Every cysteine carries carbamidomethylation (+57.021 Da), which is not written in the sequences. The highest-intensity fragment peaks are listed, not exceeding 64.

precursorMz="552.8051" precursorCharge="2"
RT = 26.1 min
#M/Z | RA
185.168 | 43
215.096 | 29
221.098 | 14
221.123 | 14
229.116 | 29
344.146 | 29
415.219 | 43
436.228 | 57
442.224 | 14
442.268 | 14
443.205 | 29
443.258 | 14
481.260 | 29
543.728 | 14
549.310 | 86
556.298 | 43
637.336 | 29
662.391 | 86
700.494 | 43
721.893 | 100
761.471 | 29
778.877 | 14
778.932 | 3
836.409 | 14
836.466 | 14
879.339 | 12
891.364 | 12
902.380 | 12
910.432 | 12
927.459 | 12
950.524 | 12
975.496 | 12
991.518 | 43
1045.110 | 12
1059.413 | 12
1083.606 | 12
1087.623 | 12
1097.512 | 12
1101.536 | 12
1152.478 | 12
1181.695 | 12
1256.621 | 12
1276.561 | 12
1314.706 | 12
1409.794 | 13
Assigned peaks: 436.228 [y3] | 549.310 [y4] | 662.391 [y5] | 761.471 [y6] | 991.518 [y8] | 229.116 [b2] | 344.146 [b3] | 556.298 [b5]
Call: LDDVLLFNR, almost certain, 99%
Molecular formula: C50H81N13O15; Intensity explained: 36%; Bond coverage: 6 of 8; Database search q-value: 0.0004; Measured neutral mass: 1103.596 Da; Order not fixed by the main ion series: F7-R9

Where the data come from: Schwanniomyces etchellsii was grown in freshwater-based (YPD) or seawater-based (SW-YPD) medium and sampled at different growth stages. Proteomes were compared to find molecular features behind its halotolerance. The protease used was trypsin. Data were collected on TripleTOF 6600+.